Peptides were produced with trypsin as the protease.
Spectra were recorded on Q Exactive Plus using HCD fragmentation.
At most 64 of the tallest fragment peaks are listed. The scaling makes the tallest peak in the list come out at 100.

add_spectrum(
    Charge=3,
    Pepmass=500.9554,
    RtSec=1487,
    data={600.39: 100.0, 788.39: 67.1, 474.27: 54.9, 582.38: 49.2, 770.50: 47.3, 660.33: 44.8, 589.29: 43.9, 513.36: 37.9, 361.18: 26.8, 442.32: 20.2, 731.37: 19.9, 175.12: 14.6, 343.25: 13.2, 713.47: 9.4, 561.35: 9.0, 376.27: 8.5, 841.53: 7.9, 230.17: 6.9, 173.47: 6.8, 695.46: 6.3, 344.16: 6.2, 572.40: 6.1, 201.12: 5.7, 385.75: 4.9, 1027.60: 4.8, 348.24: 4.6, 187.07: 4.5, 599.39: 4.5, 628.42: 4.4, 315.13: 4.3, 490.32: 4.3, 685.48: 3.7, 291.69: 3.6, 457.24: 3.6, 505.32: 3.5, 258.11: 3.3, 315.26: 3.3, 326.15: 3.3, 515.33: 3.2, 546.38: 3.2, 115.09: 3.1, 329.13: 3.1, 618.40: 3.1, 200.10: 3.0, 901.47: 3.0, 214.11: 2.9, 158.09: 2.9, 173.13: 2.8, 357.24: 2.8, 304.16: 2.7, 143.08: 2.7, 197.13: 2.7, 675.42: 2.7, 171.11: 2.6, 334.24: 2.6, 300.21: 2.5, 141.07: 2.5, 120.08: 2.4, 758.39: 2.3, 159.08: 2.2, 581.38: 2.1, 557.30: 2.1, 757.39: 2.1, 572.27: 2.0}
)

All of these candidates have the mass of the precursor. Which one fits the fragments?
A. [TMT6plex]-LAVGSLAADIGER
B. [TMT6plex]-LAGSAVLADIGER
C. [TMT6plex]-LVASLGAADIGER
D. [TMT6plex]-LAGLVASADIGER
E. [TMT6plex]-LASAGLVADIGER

C fits best.

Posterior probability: 99%
What each peak is: [(175.12, "y1 +R"), (304.16, "y2 +E"), (361.18, "y3 +G"), (474.27, "y4 +I"), (589.29, "y5 +D"), (660.33, "y6 +A"), (731.37, "y7 +A"), (788.39, "y8 +G"), (901.47, "y9 +L"), (343.25, "b1 +[TMT6plex]-L"), (442.32, "b2 +V"), (513.36, "b3 +A"), (600.39, "b4 +S"), (713.47, "b5 +L"), (770.50, "b6 +G"), (841.53, "b7 +A"), (1027.60, "b9 +AD"), (158.09, "y1-NH3"), (344.16, "y3-NH3"), (457.24, "y4-NH3"), (572.27, "y5-NH3"), (582.38, "b4-H2O"), (695.46, "b5-H2O"), (315.26, "a1"), (572.40, "a4"), (685.48, "a5"), (115.09, "int. AA-CO"), (141.07, "int. AS-H2O"), (143.08, "int. AA"), (159.08, "int. AS"), (171.11, "int. VA"), (173.13, "int. SL-CO"), (187.07, "int. AD"), (200.10, "int. GAA"), (201.12, "int. SL"), (258.11, "int. AAD"), (315.13, "int. GAAD"), (230.17, "intact tag")]